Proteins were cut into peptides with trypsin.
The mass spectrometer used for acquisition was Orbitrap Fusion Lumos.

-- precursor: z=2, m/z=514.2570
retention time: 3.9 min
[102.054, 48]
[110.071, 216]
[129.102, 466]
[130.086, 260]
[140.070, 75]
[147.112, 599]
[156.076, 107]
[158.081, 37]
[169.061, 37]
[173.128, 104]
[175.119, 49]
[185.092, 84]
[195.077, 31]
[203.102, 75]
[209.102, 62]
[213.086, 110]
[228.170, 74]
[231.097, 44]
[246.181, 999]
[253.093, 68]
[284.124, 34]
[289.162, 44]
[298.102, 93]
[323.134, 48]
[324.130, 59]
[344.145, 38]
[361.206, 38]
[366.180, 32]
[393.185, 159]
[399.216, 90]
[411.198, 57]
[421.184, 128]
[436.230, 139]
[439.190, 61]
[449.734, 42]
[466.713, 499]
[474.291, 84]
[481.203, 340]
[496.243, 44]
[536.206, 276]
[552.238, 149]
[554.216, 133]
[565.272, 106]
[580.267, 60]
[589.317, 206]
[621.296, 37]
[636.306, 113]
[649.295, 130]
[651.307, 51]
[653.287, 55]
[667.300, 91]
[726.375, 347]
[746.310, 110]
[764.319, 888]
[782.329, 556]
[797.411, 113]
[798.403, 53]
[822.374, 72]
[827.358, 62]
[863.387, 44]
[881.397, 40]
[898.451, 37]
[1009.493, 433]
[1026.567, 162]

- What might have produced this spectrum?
  ETAHDLDVK
Probability correct: 99%

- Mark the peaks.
  147.112	y1+
246.181	y2+
361.206	y3+
474.291	y4+
589.317	y5+
726.375	y6+
797.411	y7+
449.734	y8++
231.097	b2+
439.190	b4+
554.216	b5+
667.300	b6+
782.329	b7+
881.397	b8+
129.102	y1-H2O+
130.086	y1-NH3+
228.170	y2-H2O+
213.086	b2-H2O+
284.124	b3-H2O+
421.184	b4-H2O+
536.206	b5-H2O+
649.295	b6-H2O+
764.319	b7-H2O+
863.387	b8-H2O+
102.054	a1+
203.102	a2+
411.198	a4+
209.102	internal AH
253.093	internal HD
324.130	internal AHD
344.145	internal DLD
481.203	internal HDLD
110.071	immonium H